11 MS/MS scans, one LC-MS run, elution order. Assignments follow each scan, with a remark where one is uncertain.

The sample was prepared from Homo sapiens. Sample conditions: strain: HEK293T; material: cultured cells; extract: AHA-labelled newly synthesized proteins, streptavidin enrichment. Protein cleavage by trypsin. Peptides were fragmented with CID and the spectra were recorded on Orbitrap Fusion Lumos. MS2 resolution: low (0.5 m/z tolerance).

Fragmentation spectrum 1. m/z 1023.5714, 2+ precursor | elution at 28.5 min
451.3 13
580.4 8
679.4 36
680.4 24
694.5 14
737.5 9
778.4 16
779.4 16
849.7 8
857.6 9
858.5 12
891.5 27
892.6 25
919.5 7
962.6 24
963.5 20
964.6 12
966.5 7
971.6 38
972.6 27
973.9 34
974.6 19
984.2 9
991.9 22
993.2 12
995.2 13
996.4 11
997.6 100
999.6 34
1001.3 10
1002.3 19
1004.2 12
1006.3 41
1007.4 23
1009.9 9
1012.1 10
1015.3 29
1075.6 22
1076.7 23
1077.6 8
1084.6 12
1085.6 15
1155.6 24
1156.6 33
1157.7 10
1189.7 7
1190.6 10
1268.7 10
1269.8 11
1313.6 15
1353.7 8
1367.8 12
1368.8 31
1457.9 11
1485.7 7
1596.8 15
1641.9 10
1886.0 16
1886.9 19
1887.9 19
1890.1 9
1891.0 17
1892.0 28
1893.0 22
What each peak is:
- 451.3: y1
- 580.4: y2
- 694.5: y3
- 857.6: y4
- 971.6: y5
- 1084.6: y6
- 1155.6: y7
- 1268.7: y8
- 1367.8: y9
- 679.4: b4
- 778.4: b5
- 891.5: b6
- 962.6: b7
- 1075.6: b8
- 1189.7: b9
- 972.6: y5 13C
Candidate peptides:
* (tmtpro)-TTGDVIAINYNEK(tmtpro), 99%
Theoretical neutral mass: 2045.1290 Da; Precursor error: -0.4 ppm; Backbone bonds with an ion: 9 of 12; Order not shown by the fragments: T1-D4

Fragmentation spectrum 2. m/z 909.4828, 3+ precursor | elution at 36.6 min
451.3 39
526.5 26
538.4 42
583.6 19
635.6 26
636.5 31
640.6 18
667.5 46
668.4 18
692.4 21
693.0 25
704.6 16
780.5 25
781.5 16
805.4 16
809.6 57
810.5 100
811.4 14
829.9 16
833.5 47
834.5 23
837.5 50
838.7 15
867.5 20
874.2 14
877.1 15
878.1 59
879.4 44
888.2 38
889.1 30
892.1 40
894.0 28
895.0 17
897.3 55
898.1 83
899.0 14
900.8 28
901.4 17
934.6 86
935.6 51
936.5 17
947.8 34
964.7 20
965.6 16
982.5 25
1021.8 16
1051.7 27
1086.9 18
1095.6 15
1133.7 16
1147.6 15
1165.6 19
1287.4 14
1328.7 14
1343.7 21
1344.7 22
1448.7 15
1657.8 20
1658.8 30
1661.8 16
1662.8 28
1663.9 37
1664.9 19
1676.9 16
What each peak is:
- 451.3: y1
- 538.4: y2
- 667.5: y3
- 780.5: y4
- 867.5: y5
- 1051.7: y7
- 526.5: y7^2
- 1165.6: y9
- 583.6: y9^2
- 640.6: y10^2
- 897.3: y15^2
- 947.8: y16^2
- 833.5: b5
- 934.6: b6
- 1147.6: y9-18
- 888.2: y15-18^2
- 878.1: b15-18^2
- 1021.8: b18-18^2
- 668.4: y3 13C
- 834.5: b5 13C
- 935.6: b6 13C
Candidate peptides:
* (tmtpro)-ASQLETPSSLENGGPSSLESK(tmtpro), 99%
Theoretical neutral mass: 2725.4267 Da; Precursor error: -0.1 ppm; Backbone bonds with an ion: 10 of 20; Order not shown by the fragments: A1-E5, P7-E11, P15-S16

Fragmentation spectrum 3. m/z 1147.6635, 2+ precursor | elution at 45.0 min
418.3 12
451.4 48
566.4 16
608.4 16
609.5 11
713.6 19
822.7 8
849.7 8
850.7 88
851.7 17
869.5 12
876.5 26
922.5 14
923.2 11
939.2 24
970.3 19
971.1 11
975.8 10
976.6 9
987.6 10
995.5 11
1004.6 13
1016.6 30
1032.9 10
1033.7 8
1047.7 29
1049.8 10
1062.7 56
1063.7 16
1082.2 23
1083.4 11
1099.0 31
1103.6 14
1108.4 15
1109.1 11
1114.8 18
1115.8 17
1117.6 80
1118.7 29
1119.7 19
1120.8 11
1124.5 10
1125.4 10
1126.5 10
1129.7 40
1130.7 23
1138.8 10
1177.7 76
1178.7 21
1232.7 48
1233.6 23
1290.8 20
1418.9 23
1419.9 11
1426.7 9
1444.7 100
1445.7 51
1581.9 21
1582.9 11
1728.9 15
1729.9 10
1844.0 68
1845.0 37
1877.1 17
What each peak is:
- 451.4: y1
- 566.4: y2
- 713.6: y3
- 876.5: y4
- 1004.6: y5
- 1117.6: y6
- 1232.7: y7
- 1444.7: y9
- 1877.1: y10
- 939.2: y10^2
- 418.3: b1
- 850.7: b2
- 1062.7: b4
- 1177.7: b5
- 1290.8: b6
- 1418.9: b7
- 1581.9: b8
- 1728.9: b9
- 1844.0: b10
- 922.5: b10^2
- 1426.7: y9-18
- 822.7: a2
- 1138.8: parent-18^2
- 851.7: b2 13C
- 1063.7: b4 13C
- 1118.7: y6 13C
- 1178.7: b5 13C
- 1233.6: y7 13C
- 1419.9: b7 13C
- 1445.7: y9 13C
- 1582.9: b8 13C
- 1729.9: b9 13C
- 1845.0: b10 13C
Candidate peptides:
* (tmtpro)-LK(tmtpro)PDDIQYFDK(tmtpro), 99%
Theoretical neutral mass: 2293.3140 Da; Precursor error: -0.7 ppm; Backbone bonds with an ion: 9 of 10; Order not shown by the fragments: P3-D4

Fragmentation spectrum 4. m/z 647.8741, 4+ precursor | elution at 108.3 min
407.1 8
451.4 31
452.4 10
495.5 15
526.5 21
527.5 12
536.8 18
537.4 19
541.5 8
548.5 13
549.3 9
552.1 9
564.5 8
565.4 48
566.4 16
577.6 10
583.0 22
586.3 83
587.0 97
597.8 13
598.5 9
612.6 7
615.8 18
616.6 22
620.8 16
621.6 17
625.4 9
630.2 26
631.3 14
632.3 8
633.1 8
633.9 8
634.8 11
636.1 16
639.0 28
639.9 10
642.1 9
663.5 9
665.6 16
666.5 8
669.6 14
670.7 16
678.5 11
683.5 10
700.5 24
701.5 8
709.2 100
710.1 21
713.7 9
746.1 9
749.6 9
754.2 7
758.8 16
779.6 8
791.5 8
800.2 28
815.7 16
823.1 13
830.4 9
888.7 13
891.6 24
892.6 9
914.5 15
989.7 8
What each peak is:
- 451.4: y1
- 565.4: y2
- 678.5: y3
- 779.6: y4
- 989.7: y6
- 665.6: y9^2
- 709.2: y10^2
- 758.8: y11^2
- 815.7: y12^2
- 683.5: b4
- 830.4: b5
- 586.3: b8^2
- 800.2: b12^2
- 564.5: b3-18
- 452.4: y1 13C
- 566.4: y2 13C
Candidate peptides:
* (tmtpro)-YGGTFQNVSVQLPITLNK(tmtpro) picked at isotope +1, 95%
Theoretical neutral mass: 2586.4667 Da; Backbone bonds with an ion: 11 of 17; Order not shown by the fragments: Y1-T4, V10-L12, P13-I14

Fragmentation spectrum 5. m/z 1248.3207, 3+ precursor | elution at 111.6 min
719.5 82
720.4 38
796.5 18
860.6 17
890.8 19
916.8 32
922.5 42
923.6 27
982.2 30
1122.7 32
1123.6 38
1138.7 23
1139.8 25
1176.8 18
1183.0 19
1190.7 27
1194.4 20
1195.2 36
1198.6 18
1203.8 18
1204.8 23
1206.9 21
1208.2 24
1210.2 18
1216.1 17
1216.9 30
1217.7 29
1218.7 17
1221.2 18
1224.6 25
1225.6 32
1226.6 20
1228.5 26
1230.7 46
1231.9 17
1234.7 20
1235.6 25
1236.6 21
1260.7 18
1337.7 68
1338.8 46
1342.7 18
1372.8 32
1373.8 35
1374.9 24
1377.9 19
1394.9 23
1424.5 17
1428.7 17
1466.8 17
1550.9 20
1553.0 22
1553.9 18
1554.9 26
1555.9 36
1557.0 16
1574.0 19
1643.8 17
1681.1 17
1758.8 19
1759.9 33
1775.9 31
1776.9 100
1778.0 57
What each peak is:
- 1337.7: y9
- 1553.0: y11
- 1681.1: y12
- 796.5: b4
- 1224.6: b8
- 982.2: b15^2
- 916.8: b14-18^2
- 1338.8: y9 13C
- 1553.9: y11 13C
Candidate peptides:
* (tmtpro)-FETNPEDSPADQTLIVQSQPVEVIYDAK(tmtpro) picked at isotope +1, 40%
* (tmtpro)-FETN(deam)PEDSPADQTLIVQSQPVEVIYDAK(tmtpro), 5%

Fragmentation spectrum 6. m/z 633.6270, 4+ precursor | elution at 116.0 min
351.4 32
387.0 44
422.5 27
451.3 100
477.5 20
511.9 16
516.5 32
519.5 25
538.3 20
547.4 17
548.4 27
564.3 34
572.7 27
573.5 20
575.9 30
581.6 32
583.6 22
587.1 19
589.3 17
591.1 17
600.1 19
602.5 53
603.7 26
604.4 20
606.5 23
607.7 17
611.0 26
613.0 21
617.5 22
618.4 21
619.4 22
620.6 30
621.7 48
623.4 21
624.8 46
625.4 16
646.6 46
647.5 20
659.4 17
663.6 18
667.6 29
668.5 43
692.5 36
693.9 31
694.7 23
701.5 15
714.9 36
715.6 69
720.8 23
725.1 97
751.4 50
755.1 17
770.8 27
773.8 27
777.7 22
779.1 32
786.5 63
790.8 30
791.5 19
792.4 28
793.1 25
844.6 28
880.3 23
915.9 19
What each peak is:
- 516.5: y6^2
- 646.6: y8^2
- 714.9: y9^2
- 779.1: y10^2
- 844.6: y11^2
- 880.3: y12^2
- 602.5: b3
- 701.5: b4
- 620.6: b9^2
- 693.9: b10^2
- 786.5: b16^3
- 603.7: b3 13C
Candidate peptides:
* (tmtpro)-SPLVAAMQHFLPVLK(tmtpro)DR picked at isotope +1, 95%
Theoretical neutral mass: 2529.4751 Da; Backbone bonds with an ion: 10 of 16; Order not shown by the fragments: S1-L3, P12-D16

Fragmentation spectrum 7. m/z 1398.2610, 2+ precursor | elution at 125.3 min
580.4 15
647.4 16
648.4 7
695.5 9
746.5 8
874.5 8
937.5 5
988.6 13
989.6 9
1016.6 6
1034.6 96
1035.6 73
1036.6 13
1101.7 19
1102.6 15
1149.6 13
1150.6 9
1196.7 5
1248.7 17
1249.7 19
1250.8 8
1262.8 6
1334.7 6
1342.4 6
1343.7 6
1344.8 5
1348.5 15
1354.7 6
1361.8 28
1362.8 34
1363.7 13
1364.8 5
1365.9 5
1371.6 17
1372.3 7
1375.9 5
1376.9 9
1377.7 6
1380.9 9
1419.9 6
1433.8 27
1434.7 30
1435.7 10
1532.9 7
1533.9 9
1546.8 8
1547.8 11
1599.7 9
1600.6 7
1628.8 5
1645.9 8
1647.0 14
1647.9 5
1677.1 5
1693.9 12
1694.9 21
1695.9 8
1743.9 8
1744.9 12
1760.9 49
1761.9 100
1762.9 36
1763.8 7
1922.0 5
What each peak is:
- 580.4: y2
- 695.5: y3
- 937.5: y5
- 1034.6: y6
- 1149.6: y7
- 1262.8: y8
- 1376.9: y9
- 1433.8: y10
- 1546.8: y11
- 1693.9: y12
- 647.4: b3
- 746.5: b4
- 874.5: b6
- 988.6: b7
- 1101.7: b8
- 1248.7: b9
- 1361.8: b10
- 1532.9: b12
- 1645.9: b13
- 1760.9: b14
- 1016.6: y6-18
- 1343.7: b10-18
- 1628.8: b13-17
- 1743.9: b14-17
- 648.4: b3 13C
- 989.6: b7 13C
- 1035.6: y6 13C
- 1102.6: b8 13C
- 1150.6: y7 13C
- 1377.7: y9 13C
- 1434.7: y10 13C
Candidate peptides:
* (tmtpro)-NLDVGANIFIGNLDPEIDEK(tmtpro) picked at isotope +1, 65%
* (tmtpro)-NLDVGANIFIGN(deam)LDPEIDEK(tmtpro), 25%
* (tmtpro)-NLDVGAN(deam)IFIGNLDPEIDEK(tmtpro), 10%

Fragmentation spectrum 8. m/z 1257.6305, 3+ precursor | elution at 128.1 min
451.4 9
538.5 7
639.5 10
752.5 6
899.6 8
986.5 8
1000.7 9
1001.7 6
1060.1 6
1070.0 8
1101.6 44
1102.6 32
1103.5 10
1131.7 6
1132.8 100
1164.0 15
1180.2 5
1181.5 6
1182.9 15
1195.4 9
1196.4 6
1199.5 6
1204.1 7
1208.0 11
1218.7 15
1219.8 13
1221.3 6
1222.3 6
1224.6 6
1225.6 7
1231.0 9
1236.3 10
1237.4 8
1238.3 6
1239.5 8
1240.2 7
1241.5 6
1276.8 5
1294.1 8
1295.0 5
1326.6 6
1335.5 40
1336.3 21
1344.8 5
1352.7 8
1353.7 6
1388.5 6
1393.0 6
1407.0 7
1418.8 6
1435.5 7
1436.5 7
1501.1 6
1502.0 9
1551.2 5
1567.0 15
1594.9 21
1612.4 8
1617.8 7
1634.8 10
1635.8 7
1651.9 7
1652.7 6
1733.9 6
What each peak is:
- 451.4: y1
- 538.5: y2
- 639.5: y3
- 752.5: y4
- 899.6: y5
- 1000.7: y6
- 1131.7: y7
- 1218.7: y8
- 1634.8: y12
- 1335.5: y23^2
- 1393.0: y24^2
- 986.5: b6
- 1101.6: b7
- 1352.7: b10
- 1276.8: b22^2
- 1617.8: y12-17
- 1181.5: b8-17
- 1001.7: y6 13C
- 1102.6: b7 13C
- 1219.8: y8 13C
- 1353.7: b10 13C
- 1635.8: y12 13C
Candidate peptides:
* (tmtpro)-FGNSEFDPPGPNVATTTVSDDVSMTFITSK(tmtpro) picked at isotope +1, 45%
* (tmtpro)-FGNSEFDPPGPN(deam)VATTTVSDDVSMTFITSK(tmtpro), 25%
* (tmtpro)-FGN(deam)SEFDPPGPNVATTTVSDDVSMTFITSK(tmtpro), 10%

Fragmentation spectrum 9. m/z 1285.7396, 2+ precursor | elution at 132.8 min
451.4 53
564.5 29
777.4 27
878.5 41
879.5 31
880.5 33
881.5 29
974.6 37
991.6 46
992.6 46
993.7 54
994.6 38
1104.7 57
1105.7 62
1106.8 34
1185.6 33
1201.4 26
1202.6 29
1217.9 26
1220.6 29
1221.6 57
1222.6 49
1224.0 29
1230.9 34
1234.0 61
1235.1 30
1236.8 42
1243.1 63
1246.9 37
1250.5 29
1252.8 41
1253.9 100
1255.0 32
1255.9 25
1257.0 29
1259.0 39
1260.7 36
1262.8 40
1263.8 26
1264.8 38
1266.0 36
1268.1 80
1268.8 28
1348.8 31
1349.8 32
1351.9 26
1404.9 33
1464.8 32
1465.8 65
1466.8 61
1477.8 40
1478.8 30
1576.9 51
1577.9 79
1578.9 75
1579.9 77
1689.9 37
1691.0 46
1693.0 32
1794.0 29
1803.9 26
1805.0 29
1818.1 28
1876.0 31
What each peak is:
- 451.4: y1
- 564.5: y2
- 880.5: y5
- 993.7: y6
- 1464.8: y10
- 1577.9: y11
- 1691.0: y12
- 992.6: b7
- 1105.7: b8
- 1348.8: b10
- 1477.8: b11
- 1576.9: b12
- 1689.9: b13
- 1803.9: b14
- 974.6: b7-18
- 1202.6: b9-17
- 994.6: y6 13C
- 1106.8: b8 13C
- 1349.8: b10 13C
- 1478.8: b11 13C
- 1578.9: y11 13C
- 1805.0: b14 13C
Candidate peptides:
* (tmtpro)-SLSN(deam)ATIINEEVLNAMLK(tmtpro) picked at isotope +1, 55%
* (tmtpro)-SLSNATIIN(deam)EEVLNAMLK(tmtpro) picked at isotope +1, 35%

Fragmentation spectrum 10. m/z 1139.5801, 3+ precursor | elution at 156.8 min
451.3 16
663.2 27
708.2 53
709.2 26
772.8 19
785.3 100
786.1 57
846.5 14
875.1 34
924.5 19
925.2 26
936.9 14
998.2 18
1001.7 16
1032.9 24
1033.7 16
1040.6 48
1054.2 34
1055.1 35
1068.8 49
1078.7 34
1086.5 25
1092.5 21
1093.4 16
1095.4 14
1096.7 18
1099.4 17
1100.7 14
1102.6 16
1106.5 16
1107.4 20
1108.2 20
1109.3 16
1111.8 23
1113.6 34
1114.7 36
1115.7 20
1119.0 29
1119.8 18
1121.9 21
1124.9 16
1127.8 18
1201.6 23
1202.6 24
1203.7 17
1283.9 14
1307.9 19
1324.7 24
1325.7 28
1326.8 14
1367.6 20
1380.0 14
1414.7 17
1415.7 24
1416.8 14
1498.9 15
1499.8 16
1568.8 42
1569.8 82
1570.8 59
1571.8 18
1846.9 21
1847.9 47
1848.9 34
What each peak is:
- 1113.6: y10
- 1324.7: y12
- 1568.8: y14
- 785.3: y14^2
- 936.9: y17^2
- 1102.6: b7
- 1201.6: b8
- 1415.7: b10
- 846.5: b12^2
- 875.1: b13^2
- 1847.9: b14
- 924.5: b14^2
- 1096.7: y10-17
- 1416.8: b10 13C
- 1848.9: b14 13C
Candidate peptides:
* (tmtpro)-QSAFSNYVN(deam)VEFGVPFPNPANDLSDLLR picked at isotope +1, 45%
* (tmtpro)-QSAFSN(deam)YVNVEFGVPFPNPANDLSDLLR picked at isotope +1, 30%
* (tmtpro)-Q(deam)SAFSNYVNVEFGVPFPNPANDLSDLLR picked at isotope +1, 10%

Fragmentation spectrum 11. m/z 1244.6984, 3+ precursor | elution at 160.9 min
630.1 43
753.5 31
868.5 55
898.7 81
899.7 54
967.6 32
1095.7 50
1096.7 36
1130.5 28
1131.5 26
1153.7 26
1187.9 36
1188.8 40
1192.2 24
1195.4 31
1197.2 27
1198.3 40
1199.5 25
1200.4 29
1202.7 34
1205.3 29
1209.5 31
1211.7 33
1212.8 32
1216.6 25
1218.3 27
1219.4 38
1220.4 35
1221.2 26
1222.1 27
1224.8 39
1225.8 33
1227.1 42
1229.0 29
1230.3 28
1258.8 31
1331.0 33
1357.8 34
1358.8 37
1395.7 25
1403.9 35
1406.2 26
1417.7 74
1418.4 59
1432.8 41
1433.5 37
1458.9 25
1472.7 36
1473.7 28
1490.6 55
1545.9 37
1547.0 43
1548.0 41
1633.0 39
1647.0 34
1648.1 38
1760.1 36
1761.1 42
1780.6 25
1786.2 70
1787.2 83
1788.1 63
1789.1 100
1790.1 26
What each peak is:
- 898.7: y8
- 1331.0: y9
- 1458.9: y10
- 1545.9: y11
- 1647.0: y12
- 1760.1: y13
- 1130.5: y18^2
- 1187.9: y19^2
- 1432.8: y23^2
- 753.5: b4
- 868.5: b5
- 967.6: b6
- 1095.7: b7
- 1258.8: b8
- 1357.8: b9
- 1472.7: b10
- 1417.7: b20^2
- 1192.2: b19-18^2
- 899.7: y8 13C
- 1096.7: b7 13C
- 1473.7: b10 13C
- 1648.1: y12 13C
- 1761.1: y13 13C
Candidate peptides:
* (tmtpro)-YAVDDVQYVDEIASVLTSQK(tmtpro)PSVLLTLR picked at isotope +1, 90%
* (tmtpro)-YAVDDVQYVDEIASVLTSQ(deam)K(tmtpro)PSVLLTLR, 5%
Theoretical neutral mass: 3730.0690 Da; Backbone bonds with an ion: 13 of 27; Order not shown by the fragments: Y1-D4, E11-V15, P21-R28